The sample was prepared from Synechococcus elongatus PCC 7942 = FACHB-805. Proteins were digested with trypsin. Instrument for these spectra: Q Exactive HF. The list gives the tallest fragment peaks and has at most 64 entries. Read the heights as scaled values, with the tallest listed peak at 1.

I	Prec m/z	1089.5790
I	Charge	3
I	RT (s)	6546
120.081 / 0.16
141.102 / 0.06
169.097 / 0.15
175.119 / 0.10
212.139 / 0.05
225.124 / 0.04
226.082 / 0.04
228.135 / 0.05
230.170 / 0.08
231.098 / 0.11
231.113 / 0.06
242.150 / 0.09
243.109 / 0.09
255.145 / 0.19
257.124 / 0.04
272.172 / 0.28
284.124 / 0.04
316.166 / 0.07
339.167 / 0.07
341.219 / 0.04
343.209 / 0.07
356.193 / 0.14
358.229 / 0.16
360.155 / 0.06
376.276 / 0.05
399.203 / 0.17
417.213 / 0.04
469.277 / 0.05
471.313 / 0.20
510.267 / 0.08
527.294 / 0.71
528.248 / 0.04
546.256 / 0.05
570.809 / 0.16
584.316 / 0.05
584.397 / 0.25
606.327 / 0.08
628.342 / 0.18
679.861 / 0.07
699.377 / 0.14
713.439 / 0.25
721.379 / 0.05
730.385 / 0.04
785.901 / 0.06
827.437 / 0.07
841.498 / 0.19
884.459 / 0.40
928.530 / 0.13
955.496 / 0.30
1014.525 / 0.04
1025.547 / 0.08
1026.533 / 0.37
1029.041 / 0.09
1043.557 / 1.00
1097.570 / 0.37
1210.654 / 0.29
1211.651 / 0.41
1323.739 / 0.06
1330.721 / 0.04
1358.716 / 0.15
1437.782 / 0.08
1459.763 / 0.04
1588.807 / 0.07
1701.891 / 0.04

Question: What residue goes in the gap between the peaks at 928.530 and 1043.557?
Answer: Observed 115.027, residue mass 115.027, matched to aspartate (D).

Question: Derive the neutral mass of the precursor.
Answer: 3265.715 Da, calculated as (m/z − 1.00728) × 3.

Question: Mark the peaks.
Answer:
Imm-F: 120.081
int PA-CO: 141.102
int PA: 169.097
y_1: 175.119
int NL: 228.135
intact tag: 230.170
int TE: 231.098
int LQ: 242.150
int QN: 243.109
y_2-NH3: 255.145
int AGQ: 257.124
y_2: 272.172
int DPA: 284.124
int PAF: 316.166
int NLL: 341.219
y_3: 343.209
int LQN: 356.193
b_1: 358.229
int PAFT: 417.213
int LQNL: 469.277
b_2: 471.313
y_5-NH3: 510.267
y_5: 527.294
int PAFTE: 546.256
b_3: 584.397
y_6: 628.342
y_7: 699.377
b_4: 713.439
y_8: 827.437
b_5: 841.498
y_9: 884.459
b_6: 928.530
y_10: 955.496
b_7-H2O: 1025.547
y_11: 1026.533
b_7: 1043.557
y_12: 1097.570
y_13: 1210.654
b_9: 1211.651
y_14: 1323.739
a_10: 1330.721
b_10: 1358.716
y_15: 1437.782
b_11: 1459.763
b_12: 1588.807
b_13: 1701.891

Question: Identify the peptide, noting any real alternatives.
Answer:
#1 (tmt)-QILEQSDPAFTELQNLLAAAGQATPSAPR (confidence 0.99)

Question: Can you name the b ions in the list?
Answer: b1, b2, b3, b4, b5, b6, b7, b9, b10, b11, b12 and b13.